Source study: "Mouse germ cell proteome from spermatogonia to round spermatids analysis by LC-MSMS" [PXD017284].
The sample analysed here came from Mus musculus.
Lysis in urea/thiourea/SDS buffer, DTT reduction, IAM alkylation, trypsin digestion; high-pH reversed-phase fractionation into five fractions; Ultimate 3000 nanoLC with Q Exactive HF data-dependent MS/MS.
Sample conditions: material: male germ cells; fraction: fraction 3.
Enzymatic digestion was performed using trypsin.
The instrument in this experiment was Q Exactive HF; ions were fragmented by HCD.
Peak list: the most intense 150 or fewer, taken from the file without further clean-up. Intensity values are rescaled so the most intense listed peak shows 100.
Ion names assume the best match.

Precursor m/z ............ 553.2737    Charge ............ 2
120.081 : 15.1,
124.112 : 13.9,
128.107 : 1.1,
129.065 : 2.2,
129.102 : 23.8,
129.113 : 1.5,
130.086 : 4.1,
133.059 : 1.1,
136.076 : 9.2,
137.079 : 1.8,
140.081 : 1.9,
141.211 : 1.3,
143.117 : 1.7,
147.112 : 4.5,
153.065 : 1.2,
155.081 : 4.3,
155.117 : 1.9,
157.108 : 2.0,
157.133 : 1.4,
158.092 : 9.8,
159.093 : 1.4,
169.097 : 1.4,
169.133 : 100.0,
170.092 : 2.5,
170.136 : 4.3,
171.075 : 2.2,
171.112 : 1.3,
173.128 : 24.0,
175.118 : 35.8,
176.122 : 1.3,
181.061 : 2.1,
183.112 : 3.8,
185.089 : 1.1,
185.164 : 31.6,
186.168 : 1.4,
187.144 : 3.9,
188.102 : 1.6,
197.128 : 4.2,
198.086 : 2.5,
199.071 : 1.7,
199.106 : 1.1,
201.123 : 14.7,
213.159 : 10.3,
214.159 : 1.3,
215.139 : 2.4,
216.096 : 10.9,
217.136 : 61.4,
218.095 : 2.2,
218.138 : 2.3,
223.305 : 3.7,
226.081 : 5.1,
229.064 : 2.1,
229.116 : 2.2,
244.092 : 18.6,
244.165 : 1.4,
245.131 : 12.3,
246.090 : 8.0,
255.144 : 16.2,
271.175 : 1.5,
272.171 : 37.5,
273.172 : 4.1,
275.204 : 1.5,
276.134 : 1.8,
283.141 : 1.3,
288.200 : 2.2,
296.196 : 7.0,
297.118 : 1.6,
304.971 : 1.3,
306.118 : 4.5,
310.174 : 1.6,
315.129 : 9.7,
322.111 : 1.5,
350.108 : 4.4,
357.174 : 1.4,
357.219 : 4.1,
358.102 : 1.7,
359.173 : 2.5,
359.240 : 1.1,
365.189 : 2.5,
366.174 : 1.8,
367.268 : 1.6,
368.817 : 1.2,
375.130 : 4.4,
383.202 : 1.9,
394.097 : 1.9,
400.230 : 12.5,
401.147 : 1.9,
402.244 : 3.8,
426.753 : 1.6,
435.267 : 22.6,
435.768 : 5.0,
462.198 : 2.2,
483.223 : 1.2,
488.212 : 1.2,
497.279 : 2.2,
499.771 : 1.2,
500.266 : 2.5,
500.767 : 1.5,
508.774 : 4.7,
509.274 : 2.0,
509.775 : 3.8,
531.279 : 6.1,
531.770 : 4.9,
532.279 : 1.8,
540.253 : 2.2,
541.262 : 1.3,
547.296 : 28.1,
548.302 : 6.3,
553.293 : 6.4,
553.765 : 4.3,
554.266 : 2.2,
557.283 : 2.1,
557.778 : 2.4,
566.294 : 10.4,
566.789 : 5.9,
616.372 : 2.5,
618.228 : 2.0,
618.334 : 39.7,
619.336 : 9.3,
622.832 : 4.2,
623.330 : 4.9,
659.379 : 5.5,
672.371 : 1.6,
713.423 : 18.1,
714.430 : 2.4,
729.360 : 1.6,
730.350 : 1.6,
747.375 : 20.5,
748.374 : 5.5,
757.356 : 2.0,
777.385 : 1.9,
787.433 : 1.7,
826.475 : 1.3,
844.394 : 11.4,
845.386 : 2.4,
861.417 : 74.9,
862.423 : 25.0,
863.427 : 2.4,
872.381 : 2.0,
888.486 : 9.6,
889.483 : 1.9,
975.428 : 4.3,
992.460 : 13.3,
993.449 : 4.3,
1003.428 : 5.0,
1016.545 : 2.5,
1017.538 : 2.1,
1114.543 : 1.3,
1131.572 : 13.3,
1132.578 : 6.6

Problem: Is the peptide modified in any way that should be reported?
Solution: Modifications to report: none.

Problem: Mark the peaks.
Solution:
120.081  imm F
129.113  imm R
157.108  y1-H2O
158.092  y1-NH3
175.118  y1
176.122  y1 13C
216.096  internal NE-CO
217.136  a2
218.095  internal MN-CO
218.138  a2 13C
226.081  internal NE-H2O
244.092  internal NE
245.131  b2
246.090  internal MN
255.144  y2-NH3
272.171  y2
273.172  y2 13C
276.134  internal FQ
297.118  internal NEA-H2O
315.129  internal NEA
359.173  b3
365.189  y6-H2O²⁺
375.130  internal MNE
383.202  y3-NH3
400.230  y3
462.198  internal NEAF
488.212  b4
547.296  y4
548.302  y4 13C
618.334  y5
619.336  y5 13C
729.360  y6-H2O
730.350  y6-NH3
747.375  y6
748.374  y6 13C
844.394  y7-NH3
861.417  y7
862.423  y7 13C
863.427  y7 13C2
975.428  y8-NH3
992.460  y8

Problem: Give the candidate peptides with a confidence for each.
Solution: LMNEAFQPR, probability 0.99

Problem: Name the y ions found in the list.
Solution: y1, y2, y3, y4, y5, y6, y7 and y8.

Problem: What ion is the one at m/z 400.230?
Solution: Peak m/z 400.230 -> y3: the last 3 residues (QPR), charge 1+.

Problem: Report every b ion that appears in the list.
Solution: b2, b3 and b4.

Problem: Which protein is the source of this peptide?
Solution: Archaemetzincin-2 (Amz2, Q400C8), residues 36 to 44.